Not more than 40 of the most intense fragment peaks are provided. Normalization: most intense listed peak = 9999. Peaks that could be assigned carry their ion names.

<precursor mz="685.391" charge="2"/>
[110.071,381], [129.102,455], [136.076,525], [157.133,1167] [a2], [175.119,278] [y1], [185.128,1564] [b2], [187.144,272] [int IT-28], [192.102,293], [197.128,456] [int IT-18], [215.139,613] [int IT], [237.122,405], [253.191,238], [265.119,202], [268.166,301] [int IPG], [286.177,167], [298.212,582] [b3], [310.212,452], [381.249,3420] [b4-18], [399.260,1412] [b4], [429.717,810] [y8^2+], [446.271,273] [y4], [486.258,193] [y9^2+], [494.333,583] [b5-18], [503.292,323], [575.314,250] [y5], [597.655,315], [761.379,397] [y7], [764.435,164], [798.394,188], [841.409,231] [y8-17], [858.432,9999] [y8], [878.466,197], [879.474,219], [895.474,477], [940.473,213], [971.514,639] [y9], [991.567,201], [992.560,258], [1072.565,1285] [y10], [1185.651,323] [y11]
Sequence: AIITIPGEEASIR
Conf.: 99%
Close rivals: none
Modifications: none
Molecular formula: C60H104N16O20
Monoisotopic mass: 1368.7613 Da
Matched intensity: 82%
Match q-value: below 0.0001
Protein match: UvrABC system protein A (Amuc_1452, B2UL01)
Organism: Akkermansia muciniphila
Order not fixed by the main ion series: A1-I2, G7-E8, A10-I12

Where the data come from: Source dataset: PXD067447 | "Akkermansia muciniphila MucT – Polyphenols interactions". This sample is of Akkermansia muciniphila ATCC BAA-835 origin. The sample: strain: MucT (ATCC BAA-835); material: cells; medium: basal medium; treatment: vehicle control; time: 12 h. The digesting enzyme was trypsin. How were the spectra acquired? On Orbitrap Exploris 480, using HCD.